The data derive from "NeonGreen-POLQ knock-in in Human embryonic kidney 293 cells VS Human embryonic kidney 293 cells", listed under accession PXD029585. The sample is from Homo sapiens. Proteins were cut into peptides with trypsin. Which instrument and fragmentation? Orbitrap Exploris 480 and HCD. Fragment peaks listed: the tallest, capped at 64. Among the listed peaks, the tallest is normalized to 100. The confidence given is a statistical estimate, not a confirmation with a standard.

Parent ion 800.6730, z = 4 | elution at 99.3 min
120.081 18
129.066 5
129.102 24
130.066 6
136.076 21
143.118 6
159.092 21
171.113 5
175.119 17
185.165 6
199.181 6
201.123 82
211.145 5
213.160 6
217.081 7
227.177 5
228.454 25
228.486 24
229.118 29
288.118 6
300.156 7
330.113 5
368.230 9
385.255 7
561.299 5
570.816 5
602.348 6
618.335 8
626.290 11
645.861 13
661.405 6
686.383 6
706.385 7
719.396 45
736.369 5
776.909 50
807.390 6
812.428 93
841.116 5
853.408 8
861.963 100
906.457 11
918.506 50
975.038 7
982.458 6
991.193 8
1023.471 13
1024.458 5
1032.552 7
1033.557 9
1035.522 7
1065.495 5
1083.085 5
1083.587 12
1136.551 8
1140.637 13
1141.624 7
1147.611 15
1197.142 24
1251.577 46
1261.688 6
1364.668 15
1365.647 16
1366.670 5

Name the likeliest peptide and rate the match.
#1 DIADTYKVETDIIVADFSSGREIYLPIR (0.90)

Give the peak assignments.
  175.12 y(1)
  385.26 y(3)
  661.41 y(5)
  602.35 y(10)++
  645.86 y(11)++
  719.40 y(12)++
  776.91 y(13)++
  812.43 y(14)++
  861.96 y(15)++
  918.51 y(16)++
  975.04 y(17)++
  1032.55 y(18)++
  1083.09 y(19)++
  1147.61 y(20)++
  1197.14 y(21)++
  991.19 y(26)+++
  229.12 b(2)
  300.16 b(3)
  807.39 b(7)
  906.46 b(8)
  1136.55 b(10)
  1251.58 b(11)
  626.29 b(11)++
  1364.67 b(12)
  368.23 y(3)-NH3
  201.12 a(2)
  143.12 VA-CO internal
  171.11 VA internal
  185.17 IV-CO internal
  199.18 II-CO internal
  211.15 LP internal
  213.16 IV internal
  217.08 DT internal
  227.18 II internal
  288.12 ADT internal
  120.08 imm(F)
  136.08 imm(Y)
  1083.59 y(19)++ isotope